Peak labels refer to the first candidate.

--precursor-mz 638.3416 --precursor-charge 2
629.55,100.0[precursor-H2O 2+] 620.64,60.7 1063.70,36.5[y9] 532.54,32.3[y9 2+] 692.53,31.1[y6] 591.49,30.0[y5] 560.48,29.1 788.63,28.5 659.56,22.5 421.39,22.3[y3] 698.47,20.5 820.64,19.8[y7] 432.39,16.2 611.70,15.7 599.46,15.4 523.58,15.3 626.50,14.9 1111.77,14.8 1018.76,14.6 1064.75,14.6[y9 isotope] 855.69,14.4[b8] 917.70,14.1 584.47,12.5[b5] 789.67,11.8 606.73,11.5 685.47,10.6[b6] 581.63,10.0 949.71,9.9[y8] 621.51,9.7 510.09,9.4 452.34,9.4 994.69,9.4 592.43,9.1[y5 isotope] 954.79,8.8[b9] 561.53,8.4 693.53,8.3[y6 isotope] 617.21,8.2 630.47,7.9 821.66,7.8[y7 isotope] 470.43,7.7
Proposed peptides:
  IVNEQTGIVM[+15.9949]R 99%
Modifications: oxidation on M10; Calculated monoisotopic mass: 1274.6653 Da; Precursor error: +2.6 ppm; Explained intensity: 49%; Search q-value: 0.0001

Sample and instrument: The sample was prepared from Selaginella moellendorffii. The sample: run type: fraction series; material: green tissue; extract: native protein extract, size exclusion chromatography; fraction: SEC fraction 20. Proteolytic enzyme: trypsin. The measurements were made on Orbitrap Fusion Lumos. Fragment masses are of low resolution, good to about 0.5 m/z.